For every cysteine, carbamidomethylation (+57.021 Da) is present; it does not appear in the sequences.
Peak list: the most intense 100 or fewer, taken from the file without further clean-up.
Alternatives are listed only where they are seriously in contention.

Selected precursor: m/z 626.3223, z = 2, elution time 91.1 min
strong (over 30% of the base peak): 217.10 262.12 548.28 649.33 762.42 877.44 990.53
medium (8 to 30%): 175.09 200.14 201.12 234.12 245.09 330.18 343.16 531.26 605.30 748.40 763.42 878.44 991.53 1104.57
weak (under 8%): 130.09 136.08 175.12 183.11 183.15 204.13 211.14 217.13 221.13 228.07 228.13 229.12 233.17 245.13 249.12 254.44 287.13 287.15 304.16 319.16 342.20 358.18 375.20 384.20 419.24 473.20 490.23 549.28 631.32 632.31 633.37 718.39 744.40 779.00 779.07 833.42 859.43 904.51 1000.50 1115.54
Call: FNIDLTPFRE
Conf.: very strong, 99%
Other contenders: n/a
PTMs: none | Elemental formula: C58H86N14O17 | Monoisotopic mass: 1250.6295 Da | Explained intensity: 77% | Backbone bonds with an ion: 6 of 9 | Protein match: 3-deoxy-8-phosphooctulonate synthase (KK1_039327, A0A151RA33) | Protein positions: 274-283 | Neutral mass: 1250.630 Da | Order not fixed by the main ion series: F1-N2, P7-F8, R9-E10
Identified fragments: y7 = 877.44, y6 = 762.42, b2 = 262.12, y4 = 548.28, y8 = 990.53, y5 = 649.33, b2-NH3 = 245.09, y4-NH3 = 531.26, y6 iso1 = 763.42, NI-CO internal = 200.14, y8 iso1 = 991.53, y7 iso1 = 878.44, ID-CO internal = 201.12, a2 = 234.12, NID internal = 343.16, y6-H2O = 744.40, NI internal = 228.13, y7-H2O = 859.43, ID internal = 229.12, b4 = 490.23, y5-NH3 = 632.31, b4-NH3 = 473.20, y2 = 304.16, b3 = 375.20, y4 iso1 = 549.28, PF internal = 245.13, y2-NH3 = 287.13, PF-CO internal = 217.13, b3-NH3 = 358.18, y5-H2O = 631.32, IDL internal = 342.20

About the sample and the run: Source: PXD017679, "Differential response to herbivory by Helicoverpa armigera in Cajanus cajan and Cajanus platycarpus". The sample under study is from Cajanus cajan. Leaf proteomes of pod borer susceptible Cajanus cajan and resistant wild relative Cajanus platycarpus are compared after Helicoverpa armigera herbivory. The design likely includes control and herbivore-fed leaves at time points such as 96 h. Sample conditions: material: leaf. Digested with trypsin. The mass spectrometer was Q Exactive HF.